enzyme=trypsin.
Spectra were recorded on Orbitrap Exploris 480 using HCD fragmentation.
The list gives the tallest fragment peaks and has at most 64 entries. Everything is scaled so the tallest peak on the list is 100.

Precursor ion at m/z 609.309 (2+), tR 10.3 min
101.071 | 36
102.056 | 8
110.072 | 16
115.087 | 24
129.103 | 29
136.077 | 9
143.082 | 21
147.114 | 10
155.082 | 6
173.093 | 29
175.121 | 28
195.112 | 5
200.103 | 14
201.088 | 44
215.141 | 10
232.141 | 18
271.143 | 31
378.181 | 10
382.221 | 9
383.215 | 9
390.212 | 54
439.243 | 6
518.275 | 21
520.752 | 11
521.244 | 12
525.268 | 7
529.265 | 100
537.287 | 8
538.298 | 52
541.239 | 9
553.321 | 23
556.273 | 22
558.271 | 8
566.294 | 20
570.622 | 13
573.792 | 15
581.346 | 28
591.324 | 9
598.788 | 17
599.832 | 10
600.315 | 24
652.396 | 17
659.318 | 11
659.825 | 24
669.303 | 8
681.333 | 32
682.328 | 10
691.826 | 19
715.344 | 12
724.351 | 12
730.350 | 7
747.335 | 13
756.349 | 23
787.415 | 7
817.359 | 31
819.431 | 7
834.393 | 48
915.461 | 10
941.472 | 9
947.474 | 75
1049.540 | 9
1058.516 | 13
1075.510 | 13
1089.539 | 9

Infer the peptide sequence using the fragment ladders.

Neutral mass 1216.603 Da (precursor m/z 609.309, 2+).

y ladder as read from the C-terminus, with water plus a proton (19.018) as the base:
y1 175.121: +156.103 = R
y2 232.141: +57.020 = G
y4 390.212: +158.071 = a gap, perhaps A + S, or G + T
y5 518.275: +128.063 = Q
y6 681.333: +163.058 = Y
y7 834.393: +153.060 = H(+15.99)
y8 947.474: +113.081 = L/I
Remaining mass between the last y ion and MH+: 270.14 = a gap, perhaps N + R

b series, read from the N-terminus, starting from a proton (1.007):
b2 143.082: +142.075 = possibly A + A
b3 271.143: +128.061 = Q
b? 537.287: +266.144 = a gap that this step does not resolve

Result: [142.075]QLH[Oxidation]YQ[158.071]GR, incomplete where a mass is shown. Any L could be I.

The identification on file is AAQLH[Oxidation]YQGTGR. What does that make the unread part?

AA accounts for the 142.075 gap (calc. 142.074).
GT accounts for the 158.071 gap (calc. 158.069).
Whole peptide: calculated 1216.595 Da, measured 1216.603.

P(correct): 90%
Labelled peaks: 101.071: immonium Q; 110.072: immonium H; 115.087: a2; 136.077: immonium Y; 143.082: b2; 175.121: y1; 200.103: int. AQ; 232.141: y2; 271.143: b3; 390.212: y4; 518.275: y5; 529.265: y9-H2O^2+; 537.287: b5; 558.271: int. QLH[Oxidation]Y; 573.792: y10^2+; 600.315: parent-H2O^2+; 681.333: y6; 682.328: b6-H2O; 817.359: y7-NH3; 834.393: y7; 947.474: y8; 1058.516: y9-NH3